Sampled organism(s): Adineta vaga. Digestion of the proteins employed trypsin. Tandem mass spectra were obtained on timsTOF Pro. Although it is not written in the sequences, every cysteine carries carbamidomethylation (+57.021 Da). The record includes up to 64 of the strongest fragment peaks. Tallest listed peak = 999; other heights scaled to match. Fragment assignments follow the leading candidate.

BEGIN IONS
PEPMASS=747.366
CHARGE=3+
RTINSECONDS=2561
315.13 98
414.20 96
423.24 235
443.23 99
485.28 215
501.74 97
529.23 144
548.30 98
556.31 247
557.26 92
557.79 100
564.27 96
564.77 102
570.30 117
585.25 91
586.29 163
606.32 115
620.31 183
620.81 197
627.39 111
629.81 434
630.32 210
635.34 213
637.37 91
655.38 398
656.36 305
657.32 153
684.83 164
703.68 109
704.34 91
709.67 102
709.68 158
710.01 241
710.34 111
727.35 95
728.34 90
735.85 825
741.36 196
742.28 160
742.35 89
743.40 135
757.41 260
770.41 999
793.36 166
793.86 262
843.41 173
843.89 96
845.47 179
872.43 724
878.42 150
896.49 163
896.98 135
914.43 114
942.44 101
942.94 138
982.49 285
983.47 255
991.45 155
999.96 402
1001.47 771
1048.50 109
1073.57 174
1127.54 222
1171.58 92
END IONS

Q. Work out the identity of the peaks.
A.
656.36,y(5)+
757.41,y(6)+
872.43,y(7)+
1001.47,y(8)+
557.79,y(9)++
1171.58,y(10)+
586.29,y(10)++
629.81,y(11)++
735.85,y(13)++
793.36,y(14)++
878.42,y(16)++
942.44,y(18)++
999.96,y(19)++
485.28,b(5)+
556.31,b(6)+
655.38,b(7)+
770.41,b(8)+
982.49,b(10)+
620.31,b(13)++
684.83,b(14)++
742.35,b(15)++
983.47,y(8)-H2O+
620.81,y(11)-H2O++
991.45,y(19)-NH3++
637.37,b(7)-H2O+
741.36,prec-H2O+++
793.86,y(14)++ iso1
942.94,y(18)++ iso1

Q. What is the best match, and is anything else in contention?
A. LKDGAAVDPDSGLEDTCHVLK (99%)